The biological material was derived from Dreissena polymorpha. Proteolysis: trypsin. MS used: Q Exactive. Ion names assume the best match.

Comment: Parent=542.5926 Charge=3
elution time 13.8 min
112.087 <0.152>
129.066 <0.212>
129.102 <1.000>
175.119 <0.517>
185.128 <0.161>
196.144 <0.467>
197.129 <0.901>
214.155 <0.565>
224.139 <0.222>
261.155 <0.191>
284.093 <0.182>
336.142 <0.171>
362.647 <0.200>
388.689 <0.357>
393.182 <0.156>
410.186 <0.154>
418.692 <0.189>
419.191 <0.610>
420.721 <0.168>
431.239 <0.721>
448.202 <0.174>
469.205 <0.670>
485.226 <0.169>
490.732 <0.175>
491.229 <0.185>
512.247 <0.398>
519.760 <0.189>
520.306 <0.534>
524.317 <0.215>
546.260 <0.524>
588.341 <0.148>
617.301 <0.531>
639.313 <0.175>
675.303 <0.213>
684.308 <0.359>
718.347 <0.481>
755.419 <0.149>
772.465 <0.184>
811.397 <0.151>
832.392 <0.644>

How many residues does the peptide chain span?
15 amino acid residues.

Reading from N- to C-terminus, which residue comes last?
R, that is, arginine.

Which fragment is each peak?
y1 (175.119) | y4 (431.239) | y5 (546.260) | y6 (617.301) | y7 (718.347) | y8 (832.392) | y9^2+ (485.226) | y13-NH3^2+ (684.308) | b2-H2O (224.139) | b6-H2O (639.313) | b7-H2O^2+ (388.689) | a2 (214.155) | imm. R-NH3 (112.087)

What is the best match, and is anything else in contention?
QIQTGEHNTADANAR, secure

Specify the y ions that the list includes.
y1, y4, y5, y6, y7, y8 and y9.